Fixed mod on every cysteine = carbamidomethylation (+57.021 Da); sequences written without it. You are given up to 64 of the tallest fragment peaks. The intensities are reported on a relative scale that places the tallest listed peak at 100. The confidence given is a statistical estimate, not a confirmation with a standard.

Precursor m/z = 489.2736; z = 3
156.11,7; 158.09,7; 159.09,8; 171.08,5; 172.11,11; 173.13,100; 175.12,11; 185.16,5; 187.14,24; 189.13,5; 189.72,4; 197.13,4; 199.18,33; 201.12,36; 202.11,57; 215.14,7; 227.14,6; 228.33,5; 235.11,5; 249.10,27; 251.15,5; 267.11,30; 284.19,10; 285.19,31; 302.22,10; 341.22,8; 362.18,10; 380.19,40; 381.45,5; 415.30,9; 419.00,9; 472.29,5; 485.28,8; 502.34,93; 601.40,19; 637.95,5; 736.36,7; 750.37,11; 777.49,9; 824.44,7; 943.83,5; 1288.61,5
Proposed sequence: EHLIENEVSILR(me) - 0.90
Chemical formula: C64H108N18O21
Monoisotopic mass: 1464.7936 Da
Precursor mass error: +3.6 ppm
Intensity explained: 61%
Bonds covered: 8 of 11
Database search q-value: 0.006
Order taken from the database: E1-H2, I4-N6
Peaks accounted for: y1-NH3 = 172.11, internal SI-CO = 173.13, y1 = 189.13, internal SI = 201.12, b2-H2O = 249.10, internal HL = 251.15, b2 = 267.11, y2-NH3 = 285.19, y2 = 302.22, b3-H2O = 362.18, b3 = 380.19, y3 = 415.30, y4 = 502.34, y5 = 601.40, b6 = 736.36

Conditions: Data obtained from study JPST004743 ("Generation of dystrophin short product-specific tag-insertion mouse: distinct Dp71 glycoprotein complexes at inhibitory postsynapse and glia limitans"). Source organism: Mus musculus. Proteins were digested with trypsin. The spectra come from Q Exactive, and fragmentation was by HCD.